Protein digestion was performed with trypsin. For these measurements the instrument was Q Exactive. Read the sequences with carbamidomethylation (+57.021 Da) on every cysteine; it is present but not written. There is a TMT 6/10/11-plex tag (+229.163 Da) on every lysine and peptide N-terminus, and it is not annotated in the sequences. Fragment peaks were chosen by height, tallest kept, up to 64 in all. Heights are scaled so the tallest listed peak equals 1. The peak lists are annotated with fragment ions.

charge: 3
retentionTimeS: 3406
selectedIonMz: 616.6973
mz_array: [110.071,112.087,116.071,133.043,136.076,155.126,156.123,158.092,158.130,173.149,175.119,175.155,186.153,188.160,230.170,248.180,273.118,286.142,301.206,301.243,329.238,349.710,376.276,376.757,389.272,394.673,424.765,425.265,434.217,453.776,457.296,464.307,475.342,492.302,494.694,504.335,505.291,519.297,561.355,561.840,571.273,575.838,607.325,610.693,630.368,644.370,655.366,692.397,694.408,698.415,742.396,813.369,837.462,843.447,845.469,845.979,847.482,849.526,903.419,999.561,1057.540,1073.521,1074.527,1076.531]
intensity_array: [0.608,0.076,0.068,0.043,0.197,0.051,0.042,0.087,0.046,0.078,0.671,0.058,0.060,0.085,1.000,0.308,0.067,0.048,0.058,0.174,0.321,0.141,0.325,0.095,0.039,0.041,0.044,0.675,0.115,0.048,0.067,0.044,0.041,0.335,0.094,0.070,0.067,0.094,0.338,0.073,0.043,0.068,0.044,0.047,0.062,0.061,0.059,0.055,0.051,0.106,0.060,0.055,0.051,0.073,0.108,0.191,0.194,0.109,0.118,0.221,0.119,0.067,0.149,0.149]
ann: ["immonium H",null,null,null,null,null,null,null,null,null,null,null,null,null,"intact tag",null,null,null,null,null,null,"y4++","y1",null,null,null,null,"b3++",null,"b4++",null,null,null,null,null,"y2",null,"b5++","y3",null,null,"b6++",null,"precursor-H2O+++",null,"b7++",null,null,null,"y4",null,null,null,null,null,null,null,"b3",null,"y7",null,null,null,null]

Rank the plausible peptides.
FKN(+0.98)GMLHGQK (0.99)

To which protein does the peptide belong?
Beta-2-glycoprotein 1 (APOH, P17690), residues 286 to 295.

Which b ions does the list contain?
b3, b4, b5, b6 and b7.

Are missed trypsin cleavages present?
After K2; 1 in total.

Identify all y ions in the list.
y1, y2, y3, y4 and y7.